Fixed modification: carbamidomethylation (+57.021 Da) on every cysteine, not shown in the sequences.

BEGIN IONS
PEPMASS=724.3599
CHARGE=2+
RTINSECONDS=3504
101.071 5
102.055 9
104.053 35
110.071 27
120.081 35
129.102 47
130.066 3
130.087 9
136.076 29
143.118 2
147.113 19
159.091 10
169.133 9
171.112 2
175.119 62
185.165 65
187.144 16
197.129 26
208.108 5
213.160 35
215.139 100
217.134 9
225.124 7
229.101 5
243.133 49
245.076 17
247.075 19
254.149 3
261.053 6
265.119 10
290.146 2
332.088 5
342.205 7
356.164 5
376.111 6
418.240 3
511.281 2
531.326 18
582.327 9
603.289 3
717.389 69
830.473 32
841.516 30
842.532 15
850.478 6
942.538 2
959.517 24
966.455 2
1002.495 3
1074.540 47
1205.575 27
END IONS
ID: ELMDELGELKDR
Confidence in the match: secure, 99%
Could also be: -
Mods: none
Theoretical neutral mass: 1446.7024 Da
Precursor error: +1.9 ppm
Explained intensity: 54%
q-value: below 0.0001
Observed mass: 1446.705 Da
Stretches of unproven order: E1-L2, G7-E8
Peak labels: 175.119 = y1 | 290.146 = y2 | 418.240 = y3 | 531.326 = y4 | 717.389 = y6 | 830.473 = y7 | 959.517 = y8 | 1074.540 = y9 | 1205.575 = y10 | 603.289 = y10++ | 243.133 = b2 | 225.124 = b2-H2O | 356.164 = b3-H2O | 102.055 = a1 | 215.139 = a2 | 143.118 = int. LG-CO | 171.112 = int. LG | 245.076 = int. DE | 247.075 = int. MD | 104.053 = imm(M)

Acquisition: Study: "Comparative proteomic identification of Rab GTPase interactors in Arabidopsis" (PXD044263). Derived from Arabidopsis thaliana. Experimental condition: strain: Col-0; material: roots; treatment: naphthyl acetic acid; dose: 5 µM; time: 3 days after treatment (17 days growth); medium: 0.3x Murashige and Skoog, 1% sucrose, liquid; extract: anti-GFP co-immunoprecipitation of crosslinked microsomes. Protein digestion was performed with trypsin. Data acquired on Q Exactive.